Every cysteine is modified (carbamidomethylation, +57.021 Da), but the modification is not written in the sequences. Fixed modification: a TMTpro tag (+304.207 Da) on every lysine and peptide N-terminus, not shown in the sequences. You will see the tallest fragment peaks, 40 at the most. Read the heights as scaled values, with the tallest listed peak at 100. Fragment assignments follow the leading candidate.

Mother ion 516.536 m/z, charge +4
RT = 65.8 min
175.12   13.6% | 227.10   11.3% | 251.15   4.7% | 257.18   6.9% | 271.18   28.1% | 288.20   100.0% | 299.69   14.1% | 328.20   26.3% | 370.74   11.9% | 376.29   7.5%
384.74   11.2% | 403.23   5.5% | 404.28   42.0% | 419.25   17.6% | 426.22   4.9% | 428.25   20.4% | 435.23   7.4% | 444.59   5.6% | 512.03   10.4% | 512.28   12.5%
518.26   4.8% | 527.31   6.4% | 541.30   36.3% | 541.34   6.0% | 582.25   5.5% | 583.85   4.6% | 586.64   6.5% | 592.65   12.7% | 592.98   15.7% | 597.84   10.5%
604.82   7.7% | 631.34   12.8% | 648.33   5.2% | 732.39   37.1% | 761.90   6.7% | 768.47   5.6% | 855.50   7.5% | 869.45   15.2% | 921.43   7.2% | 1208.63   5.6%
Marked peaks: y1 = 175.12; int(PE) = 227.10; int(IH) = 251.15; b2++ = 271.18; y2 = 288.20; b3++ = 299.69; b4++ = 328.20; a1 = 376.29; b5++ = 384.74; y3 = 403.23; b1 = 404.28; b6-H2O++ = 419.25; y7-H2O++ = 426.22; b6++ = 428.25; y7++ = 435.23; b10+++ = 444.59; p-H2O++++ = 512.03; p-NH3++++ = 512.28; y4 = 518.26; b8++ = 541.30; b2 = 541.34; b14+++ = 592.65; b14+++ isotope = 592.98; b9++ = 597.84; y10++ = 604.82; y5 = 631.34; y11++ = 648.33; y6 = 732.39; y14++ = 761.90; b5 = 768.47; b6 = 855.50; y7 = 869.45; y10 = 1208.63
Suggested sequence: VHGGLSPEIHTLDDIR
Probability: 99%
Modifications: only the fixed ones | Elemental formula: C84[13C]7H148N24[15N]2O28 | Matched intensity: 92% | Bond coverage: 14 of 15 | Protein: Serine/threonine-protein phosphatase 2B catalytic subunit beta isoform (Ppp3cb, P48453) | Observed mass: 2062.115 Da | Peptide ends: one end was not made by the enzyme | Order not fixed by the main ion series: P7-E8

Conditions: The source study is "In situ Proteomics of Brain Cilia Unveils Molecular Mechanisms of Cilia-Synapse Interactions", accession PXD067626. The sample was taken from Mus musculus. Sample details: extract: streptavidin-enriched biotinylated proteins; fraction: fraction 4. The proteins underwent trypsin digestion. Fragmentation mode: HCD.